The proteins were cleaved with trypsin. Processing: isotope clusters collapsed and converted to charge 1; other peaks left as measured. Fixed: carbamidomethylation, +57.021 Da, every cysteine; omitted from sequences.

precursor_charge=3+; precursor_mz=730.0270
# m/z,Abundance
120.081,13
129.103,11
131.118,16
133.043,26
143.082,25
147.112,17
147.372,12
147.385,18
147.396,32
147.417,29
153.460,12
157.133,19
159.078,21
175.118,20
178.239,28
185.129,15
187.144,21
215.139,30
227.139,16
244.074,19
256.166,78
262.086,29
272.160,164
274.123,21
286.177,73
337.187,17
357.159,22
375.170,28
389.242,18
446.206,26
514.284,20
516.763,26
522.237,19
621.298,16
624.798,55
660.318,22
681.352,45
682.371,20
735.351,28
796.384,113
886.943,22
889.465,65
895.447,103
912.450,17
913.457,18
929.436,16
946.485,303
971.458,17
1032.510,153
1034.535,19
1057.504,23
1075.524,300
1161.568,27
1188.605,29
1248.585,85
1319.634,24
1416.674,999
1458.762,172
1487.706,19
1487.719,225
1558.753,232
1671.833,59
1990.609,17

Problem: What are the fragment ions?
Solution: y12 at 1416.674 | y14 at 1558.753 | y8 at 1032.510 | y6 at 796.384 | y7 at 895.447 | y10 at 1248.585 | b3 at 256.166 | TLA internal at 286.177 | y15 at 1671.833 | y10^2+ at 624.798 | y5 at 681.352 | TL internal at 215.139 | CT internal at 262.086 | LCT internal at 375.170 | y13-H2O^2+ at 735.351 | y9 at 1161.568 | ALCT internal at 446.206 | y8^2+ at 516.763 | immonium C(cam) at 133.043 | b2 at 143.082 | y11 at 1319.634 | y11^2+ at 660.318 | LCT-H2O internal at 357.159 | y16^2+ at 886.943 | TL-CO internal at 187.144 | AS internal at 159.078 | LC internal at 274.123 | y1 at 175.118 | y13 at 1487.706 | CT-H2O internal at 244.074 | AL-CO internal at 157.133 | PASEHV internal at 621.298 | AL internal at 185.129

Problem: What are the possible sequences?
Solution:
  AALCTLAAPASEHVDEYITR | 99%

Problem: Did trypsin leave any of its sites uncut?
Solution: No missed sites.

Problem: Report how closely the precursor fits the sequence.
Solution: We calculate m/z 730.0283, so the error is -1.8 ppm.

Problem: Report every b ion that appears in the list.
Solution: b2 and b3.